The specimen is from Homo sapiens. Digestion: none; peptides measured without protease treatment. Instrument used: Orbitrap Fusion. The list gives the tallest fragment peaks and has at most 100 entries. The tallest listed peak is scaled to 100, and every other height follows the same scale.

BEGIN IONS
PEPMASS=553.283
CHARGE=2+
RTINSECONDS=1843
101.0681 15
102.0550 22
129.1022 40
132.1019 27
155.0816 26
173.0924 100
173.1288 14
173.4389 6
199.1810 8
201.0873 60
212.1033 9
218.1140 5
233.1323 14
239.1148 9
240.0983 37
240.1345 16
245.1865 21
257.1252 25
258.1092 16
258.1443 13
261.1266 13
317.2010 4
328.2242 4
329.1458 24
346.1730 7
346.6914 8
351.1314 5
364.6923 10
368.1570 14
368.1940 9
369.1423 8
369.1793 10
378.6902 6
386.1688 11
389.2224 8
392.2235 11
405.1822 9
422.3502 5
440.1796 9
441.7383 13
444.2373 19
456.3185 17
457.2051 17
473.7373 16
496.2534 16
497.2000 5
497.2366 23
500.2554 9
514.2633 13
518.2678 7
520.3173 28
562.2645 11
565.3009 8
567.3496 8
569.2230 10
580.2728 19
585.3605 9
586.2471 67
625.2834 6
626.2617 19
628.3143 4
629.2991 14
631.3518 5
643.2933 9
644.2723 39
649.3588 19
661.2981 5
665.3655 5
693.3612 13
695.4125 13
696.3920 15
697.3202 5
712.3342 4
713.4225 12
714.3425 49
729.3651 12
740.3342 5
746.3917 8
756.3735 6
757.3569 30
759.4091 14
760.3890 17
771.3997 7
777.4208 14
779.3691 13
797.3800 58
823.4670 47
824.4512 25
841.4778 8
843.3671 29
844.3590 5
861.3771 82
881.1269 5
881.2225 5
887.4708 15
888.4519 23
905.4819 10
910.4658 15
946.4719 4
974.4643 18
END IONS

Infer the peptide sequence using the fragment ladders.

The precursor, m/z 553.283 with charge state 2+, has neutral mass 1104.551 Da.

y fragments, read from the C-terminus, starting with one water and one proton (19.018):
y1 132.1019: +113.0841 = L/I
y2 245.1865: +113.0846 = L/I
y3 392.2235: +147.0370 = M(+15.99)
y4 520.3173: +128.0938 = K
y5 649.3588: +129.0415 = E
y6 777.4208: +128.0620 = Q
y7 905.4819: +128.0611 = Q
Last y ion to MH+: 200.08 = a gap that fits A + E, or C + P (order open)

Start at 1.007 (a proton) and follow the b series from the N-terminus:
b2 201.0873: +200.0800 = a gap that fits A + E, or C + P (order open)
b3 329.1458: +128.0585 = Q
b4 457.2051: +128.0593 = Q
b5 586.2471: +129.0420 = E
b6 714.3425: +128.0954 = K
b7 861.3771: +147.0346 = M(+15.99)
b8 974.4643: +113.0872 = L/I
MH+ less water exceeds the last b ion by 113.08, corresponding to L/I

Sequence with mass gaps: {200.0800}QQEKM(+15.99)LL. L is written for L/I.

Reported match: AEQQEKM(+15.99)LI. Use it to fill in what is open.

AE accounts for the 200.0800 gap (calc. 200.080).
Its calculated mass is 1104.549 Da, and the precursor gives 1104.551.

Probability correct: 0.99
Labelled peaks:
  132.1019 y_1
  245.1865 y_2
  392.2235 y_3
  520.3173 y_4
  649.3588 y_5
  777.4208 y_6
  905.4819 y_7
  201.0873 b_2
  329.1458 b_3
  457.2051 b_4
  586.2471 b_5
  714.3425 b_6
  861.3771 b_7
  974.4643 b_8
  328.2242 y_3-CH4SO
  456.3185 y_4-CH4SO
  585.3605 y_5-CH4SO
  631.3518 y_5-H2O
  713.4225 y_6-CH4SO
  759.4091 y_6-H2O
  760.3890 y_6-NH3
  841.4778 y_7-CH4SO
  887.4708 y_7-H2O
  888.4519 y_7-NH3
  444.2373 y_7-H2O++
  440.1796 b_4-NH3
  569.2230 b_5-NH3
  697.3202 b_6-NH3
  797.3800 b_7-CH4SO
  843.3671 b_7-H2O
  844.3590 b_7-NH3
  910.4658 b_8-CH4SO
  173.0924 a_2
  946.4719 a_8
  233.1323 internal M(+15.99)L-CO
  240.0983 internal EQ-H2O
  240.1345 internal EK-H2O
  257.1252 internal QQ
  258.1092 internal EQ
  258.1443 internal EK
  261.1266 internal M(+15.99)L
  368.1570 internal EQQ-H2O
  386.1688 internal EQQ
  389.2224 internal KM(+15.99)L
  405.1822 internal EKM(+15.99)
  514.2633 internal QQEK
  518.2678 internal EKM(+15.99)L
  102.0550 imm E